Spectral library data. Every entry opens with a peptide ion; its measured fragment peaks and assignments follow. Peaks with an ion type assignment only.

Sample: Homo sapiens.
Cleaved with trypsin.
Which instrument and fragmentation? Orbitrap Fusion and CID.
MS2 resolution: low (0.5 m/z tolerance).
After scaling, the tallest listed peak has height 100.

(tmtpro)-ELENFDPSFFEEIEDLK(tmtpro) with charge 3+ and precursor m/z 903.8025
(406.23 7) (a1)
(451.28 100) (y1)
(452.18 18) (y1 M+1)
(547.39 7) (b2)
(564.46 29) (y2)
(676.41 13) (b3)
(679.49 31) (y3)
(680.43 10) (y3 M+1)
(737.41 15) (y9++)
(766.21 10) (b10++)
(790.41 14) (b4)
(808.58 37) (y4)
(809.50 12) (y4 M+1)
(829.51 11) (y11++)
(887.25 20) (y12++)
(895.04 14) (b12++)
(921.70 11) (y5)
(937.57 57) (b5)
(938.49 24) (b5 M+1)
(951.68 45) (b13++)
(1016.17 21) (b14++)
(1050.72 7) (y6)
(1052.52 66) (b6)
(1053.50 21) (b6 M+1)
(1073.69 47) (b15++)
(1130.21 71) (b16++)
(1383.66 27) (b9)
(1384.65 24) (b9 M+1)
(1530.72 10) (b10)
Conf.: 99%